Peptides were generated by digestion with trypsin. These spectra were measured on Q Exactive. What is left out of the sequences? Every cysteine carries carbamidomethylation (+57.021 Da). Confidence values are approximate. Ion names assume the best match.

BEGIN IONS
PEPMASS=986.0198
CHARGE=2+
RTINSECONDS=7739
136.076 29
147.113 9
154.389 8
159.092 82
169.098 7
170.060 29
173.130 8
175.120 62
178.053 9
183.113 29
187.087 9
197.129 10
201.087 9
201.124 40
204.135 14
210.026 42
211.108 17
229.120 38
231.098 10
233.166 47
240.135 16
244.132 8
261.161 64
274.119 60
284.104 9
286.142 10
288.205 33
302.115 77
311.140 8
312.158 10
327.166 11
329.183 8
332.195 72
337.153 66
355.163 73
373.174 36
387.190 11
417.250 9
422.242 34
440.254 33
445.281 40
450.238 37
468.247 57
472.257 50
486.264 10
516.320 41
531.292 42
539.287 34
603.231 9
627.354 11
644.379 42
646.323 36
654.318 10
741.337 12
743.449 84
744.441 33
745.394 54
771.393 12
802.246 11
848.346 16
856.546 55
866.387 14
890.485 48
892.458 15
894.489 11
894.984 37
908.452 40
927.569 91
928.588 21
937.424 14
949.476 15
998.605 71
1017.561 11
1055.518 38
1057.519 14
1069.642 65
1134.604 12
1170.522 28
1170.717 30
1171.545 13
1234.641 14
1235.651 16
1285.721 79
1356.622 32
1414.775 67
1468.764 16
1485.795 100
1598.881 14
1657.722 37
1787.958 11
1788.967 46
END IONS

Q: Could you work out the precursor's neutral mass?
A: The expression (m/z − 1.00728) × 2 evaluates to 1970.025 Da.

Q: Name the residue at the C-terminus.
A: K, that is, lysine.

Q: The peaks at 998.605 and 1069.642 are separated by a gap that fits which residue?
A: A difference of 71.037 is observed; it matches alanine (A), residue mass 71.037.

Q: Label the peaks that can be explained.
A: y1 = 147.113, a2 = 201.124, y2 = 204.135, b2-H2O = 211.108, b2 = 229.120, VGS internal = 244.132, b3 = 286.142, GSIA internal = 329.183, y4 = 332.195, b4-H2O = 355.163, b4 = 373.174, y5 = 445.281, b5-H2O = 468.247, b5 = 486.264, y6 = 516.320, b6-H2O = 539.287, y7-NH3 = 627.354, y7 = 644.379, y8 = 743.449, y9 = 856.546, y10 = 927.569, y11 = 998.605, y12 = 1069.642, y14 = 1285.721, y15 = 1414.775, y16-NH3 = 1468.764, y16 = 1485.795, y17 = 1598.881

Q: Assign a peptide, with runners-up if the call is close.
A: EVGSIAEDTAAAIVQALGAGK - firm, 99%